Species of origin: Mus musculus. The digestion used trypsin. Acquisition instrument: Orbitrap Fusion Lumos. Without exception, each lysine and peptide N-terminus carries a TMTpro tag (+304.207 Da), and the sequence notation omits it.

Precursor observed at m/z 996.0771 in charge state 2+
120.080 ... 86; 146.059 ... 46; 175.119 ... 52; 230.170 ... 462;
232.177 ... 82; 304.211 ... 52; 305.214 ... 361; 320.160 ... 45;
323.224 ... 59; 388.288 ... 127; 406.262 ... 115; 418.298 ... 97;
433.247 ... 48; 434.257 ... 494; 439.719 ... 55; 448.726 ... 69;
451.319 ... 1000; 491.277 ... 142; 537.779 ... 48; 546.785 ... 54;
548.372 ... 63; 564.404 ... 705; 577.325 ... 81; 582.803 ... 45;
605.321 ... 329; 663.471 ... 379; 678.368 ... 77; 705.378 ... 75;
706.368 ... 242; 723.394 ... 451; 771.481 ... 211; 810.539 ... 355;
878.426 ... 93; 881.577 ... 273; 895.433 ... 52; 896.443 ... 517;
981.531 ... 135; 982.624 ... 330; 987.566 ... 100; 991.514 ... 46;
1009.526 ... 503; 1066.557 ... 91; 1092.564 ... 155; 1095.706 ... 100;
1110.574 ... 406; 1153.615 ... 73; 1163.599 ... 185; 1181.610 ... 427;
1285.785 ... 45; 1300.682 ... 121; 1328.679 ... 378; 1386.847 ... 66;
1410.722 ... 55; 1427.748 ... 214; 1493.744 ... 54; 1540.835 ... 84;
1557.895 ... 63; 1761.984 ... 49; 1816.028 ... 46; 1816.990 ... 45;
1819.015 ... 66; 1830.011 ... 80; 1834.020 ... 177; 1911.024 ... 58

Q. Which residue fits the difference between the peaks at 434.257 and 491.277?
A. Observed difference: 57.020. Matching residue: glycine (G). Residue mass: 57.021.

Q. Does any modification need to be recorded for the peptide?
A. Reportable modification: yes; oxidation to kynurenine on W5.

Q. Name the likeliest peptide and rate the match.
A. EGNTW(+3.99)LTAFVLK [90%]

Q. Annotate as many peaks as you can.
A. 451.319 (y1 +K) | 564.404 (y2 +L) | 663.471 (y3 +V) | 810.539 (y4 +F) | 881.577 (y5 +A) | 982.624 (y6 +T) | 1095.706 (y7 +L) | 1285.785 (y8 +W(+3.99)) | 1557.895 (y11 +GNT) | 434.257 (b1 +E) | 491.277 (b2 +G) | 605.321 (b3 +N) | 706.368 (b4 +T) | 896.443 (b5 +W(+3.99)) | 1009.526 (b6 +L) | 1110.574 (b7 +T) | 1181.610 (b8 +A) | 1328.679 (b9 +F) | 1427.748 (b10 +V) | 1540.835 (b11 +L) | 878.426 (b5-18) | 991.514 (b6-18) | 1092.564 (b7-18) | 1163.599 (b8-18) | 1410.722 (b10-17) | 406.262 (a1) | 577.325 (a3) | 678.368 (a4) | 981.531 (a6) | 1153.615 (a8) | 1300.682 (a9) | 987.566 (parent-17^2) | 320.160 (TAF internal) | 433.247 (LTAF internal) | 120.080 (immonium F) | 305.214 (intact tag)

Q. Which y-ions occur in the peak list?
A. y1, y2, y3, y4, y5, y6, y7, y8 and y11.